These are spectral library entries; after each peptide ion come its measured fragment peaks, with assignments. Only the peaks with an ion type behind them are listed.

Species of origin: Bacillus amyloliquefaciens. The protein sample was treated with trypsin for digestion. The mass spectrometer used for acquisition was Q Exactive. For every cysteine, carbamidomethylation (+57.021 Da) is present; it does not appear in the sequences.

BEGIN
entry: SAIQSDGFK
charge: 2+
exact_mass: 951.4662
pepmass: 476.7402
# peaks
131.082   100 "a2"
147.113   14 "y1"
159.076   19 "b2"
242.150   15 "IQ internal"
351.202   37 "y3"
553.263   70 "y5"
663.307   18 "y6-H2O"
664.298   66 "y6-NH3"
681.317   65 "y6"
794.402   48 "y7"
END
Probability: 0.99

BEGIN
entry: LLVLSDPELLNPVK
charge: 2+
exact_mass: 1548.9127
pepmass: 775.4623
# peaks
129.102   13 "y1-H2O"
147.112   12 "y1"
185.165   23 "LV-CO internal"
199.180   62 "a2"
213.086   6 "DP internal"
213.159   17 "LV internal"
227.102   6 "PE internal"
227.175   100 "b2"
228.134   12 "LN internal"
326.243   37 "b3"
340.189   4 "PEL internal"
343.234   23 "y3"
415.221   3 "VLSD internal"
457.276   20 "y4"
567.311   5 "PELLN internal"
570.363   4 "y5"
683.442   4 "y6"
909.540   81 "y8"
1024.557   18 "y9"
1111.595   41 "y10"
1224.688   25 "y11"
END
Probability: 0.99

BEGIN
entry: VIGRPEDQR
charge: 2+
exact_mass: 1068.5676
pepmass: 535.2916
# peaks
101.071   3 "imm Q"
102.055   6 "imm E"
112.087   5 "imm R-NH3"
175.119   17 "y1"
185.165   18 "a2"
213.160   6 "b2"
285.168   5 "y2-H2O"
286.151   9 "y2-NH3"
303.178   100 "y2"
342.128   4 "PED internal"
426.283   9 "b4"
644.299   15 "y5"
652.378   4 "b6"
767.405   89 "b7"
840.397   18 "y7-NH3"
895.470   3 "b8"
953.483   4 "y8-NH3"
END
Probability: 0.98

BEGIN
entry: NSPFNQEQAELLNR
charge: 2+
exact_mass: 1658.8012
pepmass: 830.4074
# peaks
120.081   30 "imm F"
174.088   21 "a2"
175.119   16 "y1"
217.133   65 "PF-CO internal"
245.128   28 "PF internal"
289.160   21 "y2"
359.170   63 "PFN internal"
402.248   17 "y3"
515.325   22 "y4"
644.377   17 "y5"
715.405   32 "y6"
729.869   62 "y12²⁺"
730.368   64 "y12²⁺ iso1"
843.465   73 "y7"
972.509   82 "y8"
1100.563   69 "y9"
1214.613   100 "y10"
END
Probability: 0.99

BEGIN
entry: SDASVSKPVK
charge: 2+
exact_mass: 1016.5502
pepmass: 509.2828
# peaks
129.102   100 "y1-H2O"
130.087   26 "y1-NH3"
147.113   42 "y1"
175.072   20 "a2"
203.066   45 "b2"
256.092   8 "b3-H2O"
274.104   14 "b3"
343.124   10 "b4-H2O"
343.233   34 "y3"
457.257   8 "y9-NH3²⁺"
558.359   22 "y5"
657.428   16 "y6"
744.462   26 "y7"
815.497   15 "y8"
END
Probability: 0.99